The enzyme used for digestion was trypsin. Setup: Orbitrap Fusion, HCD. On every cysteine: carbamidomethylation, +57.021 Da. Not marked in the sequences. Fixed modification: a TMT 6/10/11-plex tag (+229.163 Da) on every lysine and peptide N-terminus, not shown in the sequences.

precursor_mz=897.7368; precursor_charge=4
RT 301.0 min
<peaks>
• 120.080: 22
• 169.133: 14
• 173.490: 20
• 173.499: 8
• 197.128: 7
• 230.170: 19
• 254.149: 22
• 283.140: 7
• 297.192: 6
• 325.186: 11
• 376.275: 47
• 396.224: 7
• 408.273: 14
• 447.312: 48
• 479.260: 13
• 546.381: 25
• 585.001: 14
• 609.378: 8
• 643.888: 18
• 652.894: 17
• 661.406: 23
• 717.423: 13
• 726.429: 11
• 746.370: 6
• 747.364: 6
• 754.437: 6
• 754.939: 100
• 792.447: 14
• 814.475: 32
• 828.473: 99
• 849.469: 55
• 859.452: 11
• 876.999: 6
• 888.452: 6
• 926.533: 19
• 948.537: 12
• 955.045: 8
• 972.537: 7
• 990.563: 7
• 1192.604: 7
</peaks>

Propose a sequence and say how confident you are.
KLDSLTTSFGFPVGAATLMDEVGMDVAK [very high]

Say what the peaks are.
754.939 = b10++, 828.473 = b11++, 849.469 = y6, 447.312 = y2, 376.275 = y1, 546.381 = y3, 661.406 = y4, 254.149 = int(PVG), 120.080 = imm F, 926.533 = b13++, 230.170 = whole tag, 643.888 = b8-H2O++, 652.894 = b8++, 792.447 = y5, 169.133 = int(PV-CO), 408.273 = b3++, 717.423 = b9-H2O++, 948.537 = y7, 325.186 = int(PVGA), 726.429 = b9++, 955.045 = b14++, 609.378 = b7++, 1192.604 = y9, 990.563 = b15++, 396.224 = int(PVGAA), 197.128 = int(PV), 876.999 = b12++

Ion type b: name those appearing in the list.
b3, b7, b8, b9, b10, b11, b12, b13, b14 and b15.

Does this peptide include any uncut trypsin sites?
Missed cleavages: 1; C-terminal to K1.